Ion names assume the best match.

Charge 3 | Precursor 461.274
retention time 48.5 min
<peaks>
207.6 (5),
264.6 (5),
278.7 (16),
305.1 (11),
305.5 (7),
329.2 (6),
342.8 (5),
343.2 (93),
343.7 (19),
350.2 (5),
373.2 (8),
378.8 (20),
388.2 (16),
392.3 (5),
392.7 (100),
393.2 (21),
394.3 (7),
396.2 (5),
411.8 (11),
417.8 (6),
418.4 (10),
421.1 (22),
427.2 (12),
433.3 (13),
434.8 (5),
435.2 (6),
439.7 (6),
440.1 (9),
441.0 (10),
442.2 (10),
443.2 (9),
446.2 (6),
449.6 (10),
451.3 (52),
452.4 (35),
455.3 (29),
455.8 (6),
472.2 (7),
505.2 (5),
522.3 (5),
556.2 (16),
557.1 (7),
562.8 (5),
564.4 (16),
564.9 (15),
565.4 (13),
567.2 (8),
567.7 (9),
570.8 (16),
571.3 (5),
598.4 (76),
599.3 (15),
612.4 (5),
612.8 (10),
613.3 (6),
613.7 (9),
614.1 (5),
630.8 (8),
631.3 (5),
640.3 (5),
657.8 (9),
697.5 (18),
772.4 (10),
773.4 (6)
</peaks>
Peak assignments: [(451.3, "y1+"), (598.4, "y2+"), (697.5, "y3+"), (556.2, "b3+"), (278.7, "b3++"), (343.2, "b4++"), (392.7, "b5++"), (433.3, "y1-H2O+"), (557.1, "b3+ M+1"), (599.3, "y2+ M+1")]
Ranked matches:
- [TMTpro]-GGHEVFK[TMTpro] | 95%
Mods: a TMTpro tag on the N-terminus and a TMTpro tag on K7
Chemical formula: C51[13C]14H102N12[15N]4O16
Share of listed intensity explained: 43%
Backbone bonds with an ion: 4 of 6
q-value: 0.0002
Protein: Enoyl-CoA hydratase / 3-hydroxyacyl-CoA dehydrogenase / 3-hydroxybutyryl-CoA epimerase (KY5_6197c, A0A291QIE8)
Residues: 115-121
Organism: Streptomyces formicae
Observed mass: 1380.800 Da

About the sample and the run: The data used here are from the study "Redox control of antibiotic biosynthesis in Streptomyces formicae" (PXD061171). Sampled organism(s): Streptomyces formicae. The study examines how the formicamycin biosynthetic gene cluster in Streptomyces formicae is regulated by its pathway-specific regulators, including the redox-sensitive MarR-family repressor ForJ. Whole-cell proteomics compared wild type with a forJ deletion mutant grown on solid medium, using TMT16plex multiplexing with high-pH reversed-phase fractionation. Experimental condition: material: whole-cell biomass; medium: SFM agar; time: 5 days growth. Digestion of the proteins employed trypsin. Instrument = Orbitrap Eclipse; fragmentation = CID. Expect fragment mass errors of up to 0.5 m/z.